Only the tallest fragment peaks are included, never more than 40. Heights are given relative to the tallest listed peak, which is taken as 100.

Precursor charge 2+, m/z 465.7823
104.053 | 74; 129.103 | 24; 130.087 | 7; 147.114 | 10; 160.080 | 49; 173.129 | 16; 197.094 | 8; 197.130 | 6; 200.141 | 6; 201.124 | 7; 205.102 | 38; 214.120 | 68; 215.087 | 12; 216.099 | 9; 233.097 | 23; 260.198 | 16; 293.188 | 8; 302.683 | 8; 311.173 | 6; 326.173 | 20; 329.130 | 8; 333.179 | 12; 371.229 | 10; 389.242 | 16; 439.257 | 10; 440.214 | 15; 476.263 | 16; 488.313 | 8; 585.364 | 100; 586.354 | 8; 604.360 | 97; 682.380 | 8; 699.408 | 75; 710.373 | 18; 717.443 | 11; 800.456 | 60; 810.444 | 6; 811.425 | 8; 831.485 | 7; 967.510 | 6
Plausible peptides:
* VNIPGFRK (confidence 0.99)
PTMs: none | Formula: C43H71N13O10 | Mass error: +5.8 ppm | Bond coverage: 4 of 7 | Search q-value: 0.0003 | Species: Acididesulfobacillus acetoxydans | Neutral mass: 929.550 Da
Peak assignments: 147.114 y1+, 604.360 y5+, 302.683 y5++, 717.443 y6+, 831.485 y7+, 214.120 b2+, 129.103 y1-H2O+, 130.087 y1-NH3+, 197.094 b2-NH3+
Probably co-isolated: MTNPVELK (2+), giving 233.097 b2+, 260.198 y2+, 389.242 y3+, 488.313 y4+, 585.364 y5+, 699.408 y6+, 800.456 y7+

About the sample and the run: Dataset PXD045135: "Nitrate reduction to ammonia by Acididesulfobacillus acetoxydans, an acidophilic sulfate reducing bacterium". Species sampled: Acididesulfobacillus acetoxydans. The protein sample was treated with trypsin for digestion. Spectra were acquired by HCD fragmentation; the instrument was Orbitrap Exploris 480.